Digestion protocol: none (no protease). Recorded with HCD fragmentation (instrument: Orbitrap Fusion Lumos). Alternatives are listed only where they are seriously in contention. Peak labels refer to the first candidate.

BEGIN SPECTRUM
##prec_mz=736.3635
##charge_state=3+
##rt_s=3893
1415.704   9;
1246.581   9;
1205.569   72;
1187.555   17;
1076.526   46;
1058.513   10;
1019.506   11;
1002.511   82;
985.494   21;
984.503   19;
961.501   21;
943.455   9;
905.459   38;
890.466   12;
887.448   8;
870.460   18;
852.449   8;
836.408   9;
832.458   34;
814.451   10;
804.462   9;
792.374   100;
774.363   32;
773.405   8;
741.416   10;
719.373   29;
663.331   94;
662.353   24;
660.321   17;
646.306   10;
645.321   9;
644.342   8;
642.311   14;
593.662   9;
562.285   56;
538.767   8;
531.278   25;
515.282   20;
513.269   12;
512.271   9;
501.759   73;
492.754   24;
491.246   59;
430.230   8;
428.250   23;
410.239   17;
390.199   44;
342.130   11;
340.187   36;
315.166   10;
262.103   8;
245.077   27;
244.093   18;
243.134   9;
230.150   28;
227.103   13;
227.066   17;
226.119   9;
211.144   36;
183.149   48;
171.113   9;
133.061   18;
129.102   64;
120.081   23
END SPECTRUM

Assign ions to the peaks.
  133.061 y1
  262.103 y2
  390.199 y3
  491.246 y4
  562.285 y5
  663.331 y6
  792.374 y7
  905.459 y8
  1002.511 y9
  501.759 y9^2+
  1246.581 y11
  315.166 b3
  428.250 b4
  515.282 b5
  662.353 b6
  719.373 b7
  832.458 b8
  961.501 b9
  1076.526 b10
  538.767 b10^2+
  1205.569 b11
  1415.704 b13
  244.093 y2-H2O
  245.077 y2-NH3
  646.306 y6-NH3
  774.363 y7-H2O
  887.448 y8-H2O
  984.503 y9-H2O
  985.494 y9-NH3
  492.754 y9-H2O^2+
  410.239 b4-H2O
  644.342 b6-H2O
  645.321 b6-NH3
  814.451 b8-H2O
  1058.513 b10-H2O
  1187.555 b11-H2O
  804.462 a8
  171.113 internal GL
  183.149 internal PL-CO
  211.144 internal PL
  227.103 internal EP
  230.150 internal TK
  243.134 internal LE
  340.187 internal EPL
  342.130 internal DEP
  430.230 internal ATKE
  512.271 internal PLETA
  120.081 immonium F

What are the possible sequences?
ADKLSFGLEDEPLETATKEN
Probability correct: 99%

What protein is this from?
Erlin-2 (ERLIN2, O94905), residues 320 to 339.